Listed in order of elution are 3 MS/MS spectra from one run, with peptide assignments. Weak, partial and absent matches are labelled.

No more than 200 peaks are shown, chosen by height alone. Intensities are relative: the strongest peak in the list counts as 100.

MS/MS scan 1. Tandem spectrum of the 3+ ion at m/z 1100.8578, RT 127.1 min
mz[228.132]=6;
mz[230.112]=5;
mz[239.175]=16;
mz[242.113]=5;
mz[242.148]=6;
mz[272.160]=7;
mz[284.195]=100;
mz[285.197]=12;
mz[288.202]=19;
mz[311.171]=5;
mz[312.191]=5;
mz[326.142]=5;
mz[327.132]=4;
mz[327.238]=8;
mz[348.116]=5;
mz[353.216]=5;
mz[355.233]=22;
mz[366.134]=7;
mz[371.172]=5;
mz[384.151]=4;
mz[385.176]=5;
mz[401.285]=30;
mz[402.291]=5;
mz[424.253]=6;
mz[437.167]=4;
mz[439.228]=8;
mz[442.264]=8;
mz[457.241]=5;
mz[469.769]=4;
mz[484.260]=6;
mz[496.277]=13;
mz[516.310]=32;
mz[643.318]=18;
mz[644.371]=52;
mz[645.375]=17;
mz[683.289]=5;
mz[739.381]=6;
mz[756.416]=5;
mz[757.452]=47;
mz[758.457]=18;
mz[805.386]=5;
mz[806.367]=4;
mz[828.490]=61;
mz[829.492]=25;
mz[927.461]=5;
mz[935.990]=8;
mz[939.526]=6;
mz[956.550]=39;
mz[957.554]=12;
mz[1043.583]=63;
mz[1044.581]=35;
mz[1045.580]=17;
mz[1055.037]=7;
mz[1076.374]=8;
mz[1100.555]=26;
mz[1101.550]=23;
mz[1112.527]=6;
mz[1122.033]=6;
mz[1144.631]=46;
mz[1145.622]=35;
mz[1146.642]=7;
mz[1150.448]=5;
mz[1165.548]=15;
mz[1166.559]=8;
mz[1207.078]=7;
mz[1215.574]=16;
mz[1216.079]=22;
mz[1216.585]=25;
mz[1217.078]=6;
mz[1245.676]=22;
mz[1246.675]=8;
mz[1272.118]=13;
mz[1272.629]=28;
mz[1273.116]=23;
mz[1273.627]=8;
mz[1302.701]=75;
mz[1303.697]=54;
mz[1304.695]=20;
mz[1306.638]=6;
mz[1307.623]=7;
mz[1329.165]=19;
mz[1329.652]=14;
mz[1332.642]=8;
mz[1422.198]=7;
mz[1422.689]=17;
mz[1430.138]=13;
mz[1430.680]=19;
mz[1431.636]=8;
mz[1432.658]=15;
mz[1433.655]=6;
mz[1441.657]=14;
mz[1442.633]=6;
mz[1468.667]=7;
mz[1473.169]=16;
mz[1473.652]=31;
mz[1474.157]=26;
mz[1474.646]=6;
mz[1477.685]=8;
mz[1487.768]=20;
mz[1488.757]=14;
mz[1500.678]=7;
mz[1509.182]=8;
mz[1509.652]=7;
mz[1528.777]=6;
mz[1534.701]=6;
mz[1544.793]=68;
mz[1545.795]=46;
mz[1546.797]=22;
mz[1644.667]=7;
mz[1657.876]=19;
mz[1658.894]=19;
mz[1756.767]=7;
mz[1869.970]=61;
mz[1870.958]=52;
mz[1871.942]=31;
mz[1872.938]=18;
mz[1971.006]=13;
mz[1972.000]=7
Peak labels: 288.202 -> y2 | 401.285 -> y3 | 516.310 -> y4 | 644.371 -> y5 | 757.452 -> y6 | 828.490 -> y7 | 956.550 -> y8 | 1043.583 -> y9 | 1144.631 -> y10 | 1245.676 -> y11 | 1302.701 -> y12 | 1487.768 -> y14 | 1544.793 -> y15 | 1657.876 -> y16 | 1869.970 -> y18 | 1971.006 -> y19 | 1430.138 -> y26 2+ | 1473.652 -> y27 2+ | 1509.182 -> y28 2+ | 284.195 -> b3 | 355.233 -> b4 | 442.264 -> b5 | 1756.767 -> b16 | 939.526 -> y8-NH3 | 469.769 -> y8-H2O 2+ | 1441.657 -> y27-CH4SO 2+ | 1500.678 -> y28-NH3 2+ | 424.253 -> b5-H2O | 327.238 -> a4 | 228.132 -> int IGG | 242.148 -> int IQ | 272.160 -> int LAS | 285.197 -> b3 isotope | 402.291 -> y3 isotope | 645.375 -> y5 isotope | 758.457 -> y6 isotope | 829.492 -> y7 isotope | 957.554 -> y8 isotope | 1044.581 -> y9 isotope | 1045.580 -> y9 2nd isotope | 1246.675 -> y11 isotope | 1303.697 -> y12 isotope | 1304.695 -> y12 2nd isotope | 1474.157 -> y27 2+ isotope | 1545.795 -> y15 isotope | 1546.797 -> y15 2nd isotope | 1870.958 -> y18 isotope | 1972.000 -> y19 isotope
Best hit: AVLASMDN[Deamidated]ENM[Oxidation]HTPDIGGQGTTSQAIQDIIR, 45%; AVLASM[Oxidation]DN[Deamidated]ENMHTPDIGGQGTTSQAIQDIIR, 20%; AVLASM[Oxidation]DNEN[Deamidated]MHTPDIGGQGTTSQAIQDIIR, 20%
The peaks do not settle the modification site.

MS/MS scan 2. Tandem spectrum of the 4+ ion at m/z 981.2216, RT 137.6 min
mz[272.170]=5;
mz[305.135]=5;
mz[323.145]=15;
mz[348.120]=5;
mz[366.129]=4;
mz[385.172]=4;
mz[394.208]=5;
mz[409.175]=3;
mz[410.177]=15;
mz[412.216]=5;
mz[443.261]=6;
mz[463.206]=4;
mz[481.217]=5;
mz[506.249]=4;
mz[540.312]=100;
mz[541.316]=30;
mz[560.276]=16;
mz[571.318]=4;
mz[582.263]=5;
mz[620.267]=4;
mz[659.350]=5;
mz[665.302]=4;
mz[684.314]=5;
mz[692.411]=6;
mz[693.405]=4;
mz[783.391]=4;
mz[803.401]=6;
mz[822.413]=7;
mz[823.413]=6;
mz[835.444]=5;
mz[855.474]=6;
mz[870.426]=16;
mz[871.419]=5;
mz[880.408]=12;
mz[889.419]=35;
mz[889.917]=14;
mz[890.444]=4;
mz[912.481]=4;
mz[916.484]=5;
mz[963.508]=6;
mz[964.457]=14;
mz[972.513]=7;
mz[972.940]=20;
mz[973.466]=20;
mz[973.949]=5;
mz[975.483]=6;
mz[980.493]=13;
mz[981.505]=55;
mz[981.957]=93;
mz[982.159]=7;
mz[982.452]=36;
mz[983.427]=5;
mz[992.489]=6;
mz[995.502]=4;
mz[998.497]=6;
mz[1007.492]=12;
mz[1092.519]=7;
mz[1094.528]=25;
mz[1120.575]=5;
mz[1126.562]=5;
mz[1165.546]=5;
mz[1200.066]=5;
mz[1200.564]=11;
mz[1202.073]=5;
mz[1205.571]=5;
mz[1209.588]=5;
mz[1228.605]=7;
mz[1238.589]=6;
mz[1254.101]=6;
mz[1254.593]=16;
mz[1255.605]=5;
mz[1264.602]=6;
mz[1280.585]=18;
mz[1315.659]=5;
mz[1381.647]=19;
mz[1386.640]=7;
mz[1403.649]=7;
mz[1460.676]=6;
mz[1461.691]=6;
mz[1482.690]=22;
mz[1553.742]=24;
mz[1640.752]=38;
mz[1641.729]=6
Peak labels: 443.261 -> y4 | 540.312 -> y5 | 783.391 -> y7 | 870.426 -> y8 | 998.497 -> y9 | 1126.562 -> y10 | 692.411 -> b7 | 855.474 -> b8 | 912.481 -> b9 | 1092.519 -> b20 2+ | 1209.588 -> b22 2+ | 1641.729 -> y29-H2O 2+ | 1200.564 -> b22-H2O 2+ | 394.208 -> int PPAQ | 541.316 -> y5 isotope
Best hit: LHLGTVAYGLDSM[Oxidation]DEVQ[Deamidated]SHIFSIYTQQSQDPPAQK via the M+1 peak, 60%; LHLGTVAYGLDSM[Oxidation]DEVQSHIFSIYTQQSQDPPAQK via the M+2 peak, 30%
The extra dalton could be deamidation or an isotope peak.

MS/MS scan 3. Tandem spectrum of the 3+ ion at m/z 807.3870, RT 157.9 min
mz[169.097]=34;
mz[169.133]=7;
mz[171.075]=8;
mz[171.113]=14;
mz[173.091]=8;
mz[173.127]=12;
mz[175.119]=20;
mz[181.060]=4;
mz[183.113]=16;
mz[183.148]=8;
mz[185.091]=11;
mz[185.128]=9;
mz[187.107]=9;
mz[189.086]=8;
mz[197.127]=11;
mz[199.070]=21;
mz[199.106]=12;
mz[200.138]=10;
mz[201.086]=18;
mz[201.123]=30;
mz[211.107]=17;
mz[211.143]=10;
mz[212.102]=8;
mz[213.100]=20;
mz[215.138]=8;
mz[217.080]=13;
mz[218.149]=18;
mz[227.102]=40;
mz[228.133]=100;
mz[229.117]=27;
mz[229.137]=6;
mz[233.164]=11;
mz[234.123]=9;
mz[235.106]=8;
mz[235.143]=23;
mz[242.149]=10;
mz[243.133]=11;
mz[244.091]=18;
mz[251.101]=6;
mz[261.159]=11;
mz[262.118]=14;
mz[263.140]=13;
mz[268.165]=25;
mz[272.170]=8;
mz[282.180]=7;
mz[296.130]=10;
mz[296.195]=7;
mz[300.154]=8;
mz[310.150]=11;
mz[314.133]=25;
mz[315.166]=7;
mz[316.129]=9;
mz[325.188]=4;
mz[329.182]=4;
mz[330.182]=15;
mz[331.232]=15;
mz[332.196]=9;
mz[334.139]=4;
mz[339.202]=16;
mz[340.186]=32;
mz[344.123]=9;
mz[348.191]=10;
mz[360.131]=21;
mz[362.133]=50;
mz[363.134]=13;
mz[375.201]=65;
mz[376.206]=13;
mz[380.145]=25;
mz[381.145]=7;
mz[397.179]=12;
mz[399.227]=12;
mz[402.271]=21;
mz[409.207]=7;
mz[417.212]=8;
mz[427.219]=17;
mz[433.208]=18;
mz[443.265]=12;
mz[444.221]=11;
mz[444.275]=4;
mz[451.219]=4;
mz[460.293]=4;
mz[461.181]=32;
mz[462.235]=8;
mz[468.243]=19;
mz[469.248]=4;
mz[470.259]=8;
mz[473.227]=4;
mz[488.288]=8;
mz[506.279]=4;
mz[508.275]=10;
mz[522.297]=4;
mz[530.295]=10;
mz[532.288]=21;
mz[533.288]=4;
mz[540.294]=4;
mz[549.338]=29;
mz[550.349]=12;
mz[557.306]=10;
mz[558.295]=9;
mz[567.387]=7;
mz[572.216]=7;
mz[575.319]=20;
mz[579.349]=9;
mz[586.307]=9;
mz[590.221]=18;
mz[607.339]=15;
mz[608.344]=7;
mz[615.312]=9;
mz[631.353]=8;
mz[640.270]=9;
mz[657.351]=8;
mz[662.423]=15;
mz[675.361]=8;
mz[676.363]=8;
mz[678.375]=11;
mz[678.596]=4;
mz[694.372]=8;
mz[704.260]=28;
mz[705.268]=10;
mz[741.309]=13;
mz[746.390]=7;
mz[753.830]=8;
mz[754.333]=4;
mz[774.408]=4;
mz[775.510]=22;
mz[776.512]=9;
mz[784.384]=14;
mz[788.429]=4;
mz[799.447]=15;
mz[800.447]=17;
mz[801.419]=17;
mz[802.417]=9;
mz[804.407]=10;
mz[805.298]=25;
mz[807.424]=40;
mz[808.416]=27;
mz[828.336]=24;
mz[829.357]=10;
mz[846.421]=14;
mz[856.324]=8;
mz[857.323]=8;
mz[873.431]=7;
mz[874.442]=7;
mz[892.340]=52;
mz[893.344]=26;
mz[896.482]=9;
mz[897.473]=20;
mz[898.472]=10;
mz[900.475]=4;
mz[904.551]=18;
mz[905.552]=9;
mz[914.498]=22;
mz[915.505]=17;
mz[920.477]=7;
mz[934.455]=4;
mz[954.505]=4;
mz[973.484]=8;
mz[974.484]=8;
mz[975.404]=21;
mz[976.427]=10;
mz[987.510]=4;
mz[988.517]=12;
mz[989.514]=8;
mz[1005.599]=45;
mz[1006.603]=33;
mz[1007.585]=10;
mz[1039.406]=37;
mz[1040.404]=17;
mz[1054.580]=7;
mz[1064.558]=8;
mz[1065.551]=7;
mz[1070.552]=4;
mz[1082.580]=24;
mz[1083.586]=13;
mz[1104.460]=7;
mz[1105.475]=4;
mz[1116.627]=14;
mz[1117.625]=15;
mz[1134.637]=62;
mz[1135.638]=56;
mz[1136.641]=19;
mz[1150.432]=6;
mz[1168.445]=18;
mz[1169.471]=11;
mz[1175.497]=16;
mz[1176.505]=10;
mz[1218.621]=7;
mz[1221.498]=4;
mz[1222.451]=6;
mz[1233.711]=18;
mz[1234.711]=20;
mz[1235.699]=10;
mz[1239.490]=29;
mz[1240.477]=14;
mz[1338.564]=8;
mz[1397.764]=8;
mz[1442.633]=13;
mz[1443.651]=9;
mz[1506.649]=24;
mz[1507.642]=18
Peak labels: 213.100 -> y2 | 360.131 -> y3 | 461.181 -> y4 | 590.221 -> y5 | 704.260 -> y6 | 805.298 -> y7 | 892.340 -> y8 | 1039.406 -> y9 | 1168.445 -> y10 | 1239.490 -> y11 | 1338.564 -> y12 | 1506.649 -> y14 | 753.830 -> y14 2+ | 228.133 -> b2 | 375.201 -> b3 | 488.288 -> b4 | 575.319 -> b5 | 801.419 -> b7 | 914.498 -> b8 | 1082.580 -> b10 | 397.179 -> y4-CH4SO | 572.216 -> y5-H2O | 640.270 -> y6-CH4SO | 344.123 -> y6-NH3 2+ | 741.309 -> y7-CH4SO | 1104.460 -> y10-CH4SO | 1150.432 -> y10-H2O | 1175.497 -> y11-CH4SO | 1221.498 -> y11-H2O | 1222.451 -> y11-NH3 | 211.107 -> b2-NH3 | 557.306 -> b5-H2O | 558.295 -> b5-NH3 | 784.384 -> b7-NH3 | 896.482 -> b8-H2O | 897.473 -> b8-NH3 | 1064.558 -> b10-H2O | 200.138 -> a2 | 460.293 -> a4 | 242.149 -> int AVA | 268.165 -> int PAV | 282.180 -> int LPA | 300.154 -> int VAE | 314.133 -> int SPE | 330.182 -> int FLS-H2O | 339.202 -> int PAVA | 340.186 -> int PEL | 348.191 -> int FLS | 427.219 -> int LSPE | 462.235 -> int NFLS | 468.243 -> int PAVAE | 508.275 -> int PELPA | 607.339 -> int PELPAV | 615.312 -> int PAVAEF | 229.137 -> b2 isotope | 376.206 -> b3 isotope | 469.248 -> int PAVAE isotope | 608.344 -> int PELPAV isotope | 705.268 -> y6 isotope | 754.333 -> y14 2+ isotope | 802.417 -> b7 isotope | 893.344 -> y8 isotope | 898.472 -> b8-NH3 isotope | 915.505 -> b8 isotope | 1040.404 -> y9 isotope | 1083.586 -> b10 isotope | 1176.505 -> y11-CH4SO isotope | 1507.642 -> y14 isotope
Best hit: LNFLSPELPAVAEFSTNETM[Oxidation]GH, 99%

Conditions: In terms of species, the sample is from Mus musculus. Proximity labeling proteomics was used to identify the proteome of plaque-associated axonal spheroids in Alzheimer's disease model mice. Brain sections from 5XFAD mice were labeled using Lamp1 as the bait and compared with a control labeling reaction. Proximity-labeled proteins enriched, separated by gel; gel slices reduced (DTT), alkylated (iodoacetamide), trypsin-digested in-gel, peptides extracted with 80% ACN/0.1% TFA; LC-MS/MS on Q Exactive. Conditions of this sample: treatment: proximity labeling with Lamp1 bait. Cleavage enzyme: trypsin. The fragmentation method was HCD, and the measurements were made on Q Exactive.